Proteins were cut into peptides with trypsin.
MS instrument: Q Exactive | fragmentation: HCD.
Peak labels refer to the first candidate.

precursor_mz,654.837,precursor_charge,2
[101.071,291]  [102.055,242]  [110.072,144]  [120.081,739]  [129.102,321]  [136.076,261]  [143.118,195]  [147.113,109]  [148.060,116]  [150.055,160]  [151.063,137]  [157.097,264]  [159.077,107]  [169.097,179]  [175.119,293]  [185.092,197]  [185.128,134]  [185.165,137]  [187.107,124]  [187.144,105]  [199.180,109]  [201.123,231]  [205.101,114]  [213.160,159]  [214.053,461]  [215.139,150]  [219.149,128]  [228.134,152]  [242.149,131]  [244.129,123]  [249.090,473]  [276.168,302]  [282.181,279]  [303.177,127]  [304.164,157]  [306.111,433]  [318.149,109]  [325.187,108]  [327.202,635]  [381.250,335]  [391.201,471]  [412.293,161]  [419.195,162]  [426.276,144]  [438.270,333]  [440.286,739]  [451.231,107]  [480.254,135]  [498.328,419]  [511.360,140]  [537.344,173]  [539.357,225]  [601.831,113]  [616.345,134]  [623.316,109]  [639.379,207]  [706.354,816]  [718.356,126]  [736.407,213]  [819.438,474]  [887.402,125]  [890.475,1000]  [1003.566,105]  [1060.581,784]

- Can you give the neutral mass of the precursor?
  The expression (m/z − 1.00728) × 2 evaluates to 1307.659 Da.

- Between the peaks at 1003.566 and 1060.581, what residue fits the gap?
  It works out to 57.015, which fits glycine (G) (residue mass 57.021).

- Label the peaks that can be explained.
  E immonium = 102.055, y1 = 175.119, b2-CH4SO = 185.092, int. GIA = 242.149, b2 = 249.090, y2 = 276.168, b3 = 306.111, int. M[Oxidation]GI = 318.149, a4 = 391.201, b4 = 419.195, y6 = 706.354, y7 = 819.438, y8 = 890.475, y9 = 1003.566, y10 = 1060.581

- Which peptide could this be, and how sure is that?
  TM[Oxidation]GIALGMIETR
Match probability: 99%

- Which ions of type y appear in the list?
  y1, y2, y6, y7, y8, y9 and y10.

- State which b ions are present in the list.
  b2, b3 and b4.

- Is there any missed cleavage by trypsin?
  No missed sites.